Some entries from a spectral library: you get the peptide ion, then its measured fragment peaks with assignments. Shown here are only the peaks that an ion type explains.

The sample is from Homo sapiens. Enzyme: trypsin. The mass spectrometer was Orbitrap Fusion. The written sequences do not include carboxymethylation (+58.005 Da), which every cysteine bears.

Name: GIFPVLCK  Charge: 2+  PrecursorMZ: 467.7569
120.081 (100%) "imm F"
129.102 (12%) "y1-H2O+"
143.118 (77%) "a2+"
147.113 (21%) "y1+"
169.134 (17%) "internal PV-CO"
171.113 (21%) "b2+"
197.129 (22%) "internal PV"
217.134 (10%) "internal FP-CO"
245.130 (10%) "internal FP"
308.128 (26%) "y2+"
309.172 (31%) "y5++"
310.211 (9%) "internal PVL"
421.214 (34%) "y3+"
520.284 (17%) "y4+"
617.337 (58%) "y5+"
764.402 (24%) "y6+"
Confidence in the match: confident, 99%

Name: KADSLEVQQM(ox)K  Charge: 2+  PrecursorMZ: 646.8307
129.102 (100%) "y1-H2O+"
130.086 (13%) "y1-NH3+"
147.113 (23%) "y1+"
298.140 (22%) "b3-NH3+"
315.166 (25%) "b3+"
486.270 (15%) "y4-CH4SO+"
614.831 (100%) "p-CH4SO++"
638.316 (29%) "p-NH3++"
649.330 (13%) "y5+"
743.398 (20%) "b7+"
778.384 (25%) "y6+"
871.450 (20%) "b8+"
914.490 (14%) "y8-CH4SO+"
1029.520 (25%) "y9-CH4SO+"
1093.517 (13%) "y9+"
1164.552 (15%) "y10+"
Confidence in the match: confident, 99%